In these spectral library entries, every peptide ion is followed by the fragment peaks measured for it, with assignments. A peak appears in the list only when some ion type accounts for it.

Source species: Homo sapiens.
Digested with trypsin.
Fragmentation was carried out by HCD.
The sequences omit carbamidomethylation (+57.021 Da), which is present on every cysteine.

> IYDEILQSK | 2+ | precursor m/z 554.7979
> 84.045: 5 "immonium E-H2O"
> 84.082: 8 "immonium K-NH3"
> 86.097: 100 "immonium L/I"
> 101.071: 5 "immonium Q"
> 102.056: 4 "immonium E"
> 129.103: 10 "y1-H2O"
> 130.087: 5 "y1-NH3"
> 136.076: 36 "immonium Y"
> 147.113: 10 "y1"
> 199.181: 1 "internal-IL-CO"
> 227.176: 1 "internal-IL"
> 234.146: 8 "y2"
> 242.151: 3 "internal-LQ"
> 245.076: 5 "internal-DE"
> 249.160: 35 "a2"
> 277.155: 5 "b2"
> 279.098: 3 "internal-YD"
> 344.193: 3 "y3-H2O"
> 345.177: 4 "y3-NH3"
> 358.160: 8 "internal-DEI"
> 362.204: 8 "y3"
> 392.181: 1 "b3"
> 408.142: 2 "internal-YDE"
> 471.242: 4 "internal-DEIL"
> 475.289: 8 "y4"
> 521.223: 2 "b4"
> 588.373: 5 "y5"
> 717.418: 4 "y6"
> 832.443: 19 "y7"
> 995.500: 10 "y8"
Confidence: 99%